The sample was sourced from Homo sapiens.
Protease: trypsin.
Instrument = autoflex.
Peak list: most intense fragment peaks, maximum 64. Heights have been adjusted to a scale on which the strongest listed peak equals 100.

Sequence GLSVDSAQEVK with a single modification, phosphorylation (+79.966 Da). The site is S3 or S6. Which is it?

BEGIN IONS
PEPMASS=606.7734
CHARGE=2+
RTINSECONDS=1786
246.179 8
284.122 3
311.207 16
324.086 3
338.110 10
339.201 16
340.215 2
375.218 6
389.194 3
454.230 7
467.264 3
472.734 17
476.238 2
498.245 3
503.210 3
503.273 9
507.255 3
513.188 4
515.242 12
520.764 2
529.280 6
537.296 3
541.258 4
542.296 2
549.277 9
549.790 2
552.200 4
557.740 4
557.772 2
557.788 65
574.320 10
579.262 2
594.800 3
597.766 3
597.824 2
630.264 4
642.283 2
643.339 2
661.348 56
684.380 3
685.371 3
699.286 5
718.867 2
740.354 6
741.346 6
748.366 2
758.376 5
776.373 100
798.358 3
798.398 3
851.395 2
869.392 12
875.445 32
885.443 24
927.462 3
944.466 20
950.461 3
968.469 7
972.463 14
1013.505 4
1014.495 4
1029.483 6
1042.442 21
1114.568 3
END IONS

Answer: S3 (GLS(ph)VDSAQEVK). With the modification on S3 there is a fit to y6 at 661.348, y7 at 776.373 and y8 at 875.445; with it on S6 there is not.

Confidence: 99%
Ions assigned:
| m/z | ion |
|---|---|
| 246.179 | y2 |
| 338.110 | b3 |
| 339.201 | b4-H3PO4 |
| 375.218 | y3 |
| 454.230 | b5-H3PO4 |
| 472.734 | y9-H3PO4(2+) |
| 503.273 | y4 |
| 529.280 | y10-H3PO4(2+) |
| 541.258 | b6-H3PO4 |
| 552.200 | b5 |
| 557.788 | prec-H3PO4(2+) |
| 574.320 | y5 |
| 597.766 | prec-H2O(2+) |
| 643.339 | y6-H2O |
| 661.348 | y6 |
| 740.354 | b8-H3PO4 |
| 758.376 | y7-H2O |
| 776.373 | y7 |
| 869.392 | b9-H3PO4 |
| 875.445 | y8 |
| 944.466 | y9-H3PO4 |
| 968.469 | b10-H3PO4 |
| 1042.442 | y9 |